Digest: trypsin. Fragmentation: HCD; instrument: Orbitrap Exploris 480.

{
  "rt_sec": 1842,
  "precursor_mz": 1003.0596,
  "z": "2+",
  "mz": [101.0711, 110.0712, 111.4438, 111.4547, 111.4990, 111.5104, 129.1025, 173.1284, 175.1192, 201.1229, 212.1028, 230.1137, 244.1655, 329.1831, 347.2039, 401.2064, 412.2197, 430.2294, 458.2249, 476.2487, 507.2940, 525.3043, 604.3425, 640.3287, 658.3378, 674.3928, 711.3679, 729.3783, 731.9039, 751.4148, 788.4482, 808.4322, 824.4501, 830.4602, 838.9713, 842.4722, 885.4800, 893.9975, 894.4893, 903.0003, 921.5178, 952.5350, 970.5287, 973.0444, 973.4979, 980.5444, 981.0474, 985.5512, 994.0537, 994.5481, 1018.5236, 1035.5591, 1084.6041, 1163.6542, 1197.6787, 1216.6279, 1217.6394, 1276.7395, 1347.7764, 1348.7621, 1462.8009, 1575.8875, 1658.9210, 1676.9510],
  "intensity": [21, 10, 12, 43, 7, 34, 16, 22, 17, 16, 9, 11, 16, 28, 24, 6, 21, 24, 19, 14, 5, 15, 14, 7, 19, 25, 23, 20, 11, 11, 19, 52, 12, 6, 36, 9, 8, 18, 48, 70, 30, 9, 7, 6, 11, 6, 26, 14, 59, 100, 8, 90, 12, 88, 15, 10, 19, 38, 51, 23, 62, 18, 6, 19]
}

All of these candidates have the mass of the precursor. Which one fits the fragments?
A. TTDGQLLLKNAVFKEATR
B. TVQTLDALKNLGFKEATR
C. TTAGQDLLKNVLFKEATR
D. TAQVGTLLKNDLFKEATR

Candidate B. For the b and y ions, the match counts are 14 for A, 27 for B, 7 for C and 7 for D.

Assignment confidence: 0.99
Peak labels: y1 = 175.1192, y3 = 347.2039, y4 = 476.2487, y5 = 604.3425, y6 = 751.4148, y7 = 808.4322, y8 = 921.5178, y9 = 1035.5591, y10 = 1163.6542, y11 = 1276.7395, y12 = 1347.7764, y12++ = 674.3928, y13 = 1462.8009, y13++ = 731.9039, y14 = 1575.8875, y14++ = 788.4482, y15++ = 838.9713, y16++ = 903.0003, y17++ = 952.5350, b2 = 201.1229, b3 = 329.1831, b4 = 430.2294, b6 = 658.3378, b7 = 729.3783, b10 = 1084.6041, b11 = 1197.6787, b15 = 1658.9210, y9-NH3 = 1018.5236, y15-NH3++ = 830.4602, y16-H2O++ = 893.9975, y16-NH3++ = 894.4893, b4-H2O = 412.2197, b5-H2O = 525.3043, b6-H2O = 640.3287, b7-H2O = 711.3679, b8-H2O = 824.4501, a2 = 173.1284, parent-H2O++ = 994.0537, parent-NH3++ = 994.5481, int. QT-H2O = 212.1028, int. QT = 230.1137, int. TLDA = 401.2064, int. QTLD = 458.2249, imm. Q = 101.0711